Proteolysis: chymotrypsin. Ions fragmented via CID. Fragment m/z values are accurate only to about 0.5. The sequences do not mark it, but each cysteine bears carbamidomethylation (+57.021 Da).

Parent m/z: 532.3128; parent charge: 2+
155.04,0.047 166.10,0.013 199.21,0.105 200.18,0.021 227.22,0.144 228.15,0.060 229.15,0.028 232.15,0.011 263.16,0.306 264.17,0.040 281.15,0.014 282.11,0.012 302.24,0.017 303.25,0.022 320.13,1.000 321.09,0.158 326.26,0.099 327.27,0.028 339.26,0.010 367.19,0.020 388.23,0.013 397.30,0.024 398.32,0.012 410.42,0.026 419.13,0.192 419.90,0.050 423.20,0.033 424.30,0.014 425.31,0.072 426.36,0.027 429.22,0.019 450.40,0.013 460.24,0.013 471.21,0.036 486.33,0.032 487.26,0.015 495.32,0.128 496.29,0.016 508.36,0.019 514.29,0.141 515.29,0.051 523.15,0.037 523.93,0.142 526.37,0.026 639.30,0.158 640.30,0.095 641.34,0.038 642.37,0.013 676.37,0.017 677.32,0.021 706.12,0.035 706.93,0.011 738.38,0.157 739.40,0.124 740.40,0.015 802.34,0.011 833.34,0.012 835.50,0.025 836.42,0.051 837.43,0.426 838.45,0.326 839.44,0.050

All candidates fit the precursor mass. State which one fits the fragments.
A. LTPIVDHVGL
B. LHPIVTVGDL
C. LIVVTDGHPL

It is C, LIVVTDGHPL. b and y ions matched: 5 for A, 1 for B and 13 for C.

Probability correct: 99%
Explained peaks: [(199.21, "a2+"), (227.22, "b2+"), (229.15, "y2+"), (320.13, "y6++"), (326.26, "b3+"), (397.30, "a4+"), (419.13, "y8++"), (423.20, "y4+"), (425.31, "b4+"), (426.36, "b4+ M+1"), (526.37, "b5+"), (639.30, "y6+"), (641.34, "b6+"), (642.37, "b6+ M+1"), (738.38, "y7+"), (835.50, "b8+"), (837.43, "y8+")]